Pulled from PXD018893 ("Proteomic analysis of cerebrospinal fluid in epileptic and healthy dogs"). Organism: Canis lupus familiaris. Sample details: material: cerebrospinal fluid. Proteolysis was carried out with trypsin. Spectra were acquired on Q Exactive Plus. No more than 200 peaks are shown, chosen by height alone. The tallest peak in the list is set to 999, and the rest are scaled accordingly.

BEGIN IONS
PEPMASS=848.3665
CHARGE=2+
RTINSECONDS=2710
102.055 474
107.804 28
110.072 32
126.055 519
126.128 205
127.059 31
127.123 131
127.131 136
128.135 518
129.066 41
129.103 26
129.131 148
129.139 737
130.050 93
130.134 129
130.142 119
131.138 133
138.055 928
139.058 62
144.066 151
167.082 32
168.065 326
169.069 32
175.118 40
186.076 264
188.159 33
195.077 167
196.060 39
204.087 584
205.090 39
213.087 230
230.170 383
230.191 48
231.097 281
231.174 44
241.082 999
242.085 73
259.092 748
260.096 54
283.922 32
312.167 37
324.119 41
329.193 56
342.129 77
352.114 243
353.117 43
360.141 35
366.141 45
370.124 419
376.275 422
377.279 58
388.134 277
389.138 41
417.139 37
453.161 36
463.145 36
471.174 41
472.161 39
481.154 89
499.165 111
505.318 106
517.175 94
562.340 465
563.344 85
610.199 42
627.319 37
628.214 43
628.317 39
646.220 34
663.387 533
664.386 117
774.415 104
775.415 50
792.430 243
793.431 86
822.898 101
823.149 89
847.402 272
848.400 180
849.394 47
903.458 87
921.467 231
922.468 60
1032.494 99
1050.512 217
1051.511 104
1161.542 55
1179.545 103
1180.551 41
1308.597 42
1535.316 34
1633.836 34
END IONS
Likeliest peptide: EEEEEEEETGEK(tmt) (confidence 0.99)
Mods: a TMT 6/10/11-plex tag on K12
Molecular formula: C65[13C]4H107N14[15N]O34
Share of listed intensity explained: 64%
Bonds covered: 10 of 11
Observed mass: 1694.718 Da
Residues whose order the peaks leave open: none
Peak annotations: a(1) at 102.055, reporter at 126.128, reporter at 127.123, reporter at 127.131, reporter at 128.135, reporter at 129.131, reporter at 129.139, reporter at 130.134, reporter at 130.142, reporter at 131.138, tag ion at 230.170, a(2) at 231.097, tag ion M+1 at 231.174, b(2)-H2O at 241.082, b(2)-H2O M+1 at 242.085, b(2) at 259.092, b(2) M+1 at 260.096, a(3) at 360.141, b(3)-H2O at 370.124, y(1) at 376.275, y(1) M+1 at 377.279, b(3) at 388.134, b(3) M+1 at 389.138, b(4)-H2O at 499.165, y(2) at 505.318, b(4) at 517.175, y(3) at 562.340, y(3) M+1 at 563.344, b(5)-H2O at 628.214, b(5) at 646.220, y(4) at 663.387, y(4) M+1 at 664.386, y(5)-H2O at 774.415, y(5)-H2O M+1 at 775.415, y(5) at 792.430, y(5) M+1 at 793.431, y(6)-H2O at 903.458, y(6) at 921.467, y(6) M+1 at 922.468, y(7)-H2O at 1032.494, y(7) at 1050.512, y(7) M+1 at 1051.511, y(8)-H2O at 1161.542, y(8) at 1179.545, y(8) M+1 at 1180.551, y(9) at 1308.597